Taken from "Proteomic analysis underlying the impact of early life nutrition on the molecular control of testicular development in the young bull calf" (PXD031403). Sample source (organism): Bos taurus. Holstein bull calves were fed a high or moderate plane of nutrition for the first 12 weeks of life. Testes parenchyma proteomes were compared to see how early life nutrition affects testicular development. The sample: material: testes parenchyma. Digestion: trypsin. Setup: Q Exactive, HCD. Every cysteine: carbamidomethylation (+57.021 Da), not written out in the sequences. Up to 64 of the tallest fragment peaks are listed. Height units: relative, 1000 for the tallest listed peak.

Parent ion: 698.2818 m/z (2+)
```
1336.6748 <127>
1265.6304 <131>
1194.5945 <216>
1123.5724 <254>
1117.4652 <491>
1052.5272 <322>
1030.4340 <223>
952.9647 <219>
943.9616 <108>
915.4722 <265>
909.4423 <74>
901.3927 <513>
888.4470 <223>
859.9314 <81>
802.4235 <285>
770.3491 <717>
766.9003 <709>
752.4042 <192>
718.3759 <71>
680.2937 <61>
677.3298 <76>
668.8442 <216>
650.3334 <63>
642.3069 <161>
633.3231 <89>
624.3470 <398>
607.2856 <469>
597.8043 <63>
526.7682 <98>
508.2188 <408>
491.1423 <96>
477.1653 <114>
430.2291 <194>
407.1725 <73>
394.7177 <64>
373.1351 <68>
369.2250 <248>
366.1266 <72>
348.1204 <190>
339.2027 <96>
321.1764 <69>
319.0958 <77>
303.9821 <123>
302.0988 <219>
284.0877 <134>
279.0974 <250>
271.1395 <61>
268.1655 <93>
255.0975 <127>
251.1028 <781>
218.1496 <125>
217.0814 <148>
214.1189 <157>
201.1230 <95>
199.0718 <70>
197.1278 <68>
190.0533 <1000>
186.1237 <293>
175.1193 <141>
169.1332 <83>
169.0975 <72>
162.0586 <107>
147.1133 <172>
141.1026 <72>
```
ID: no confident match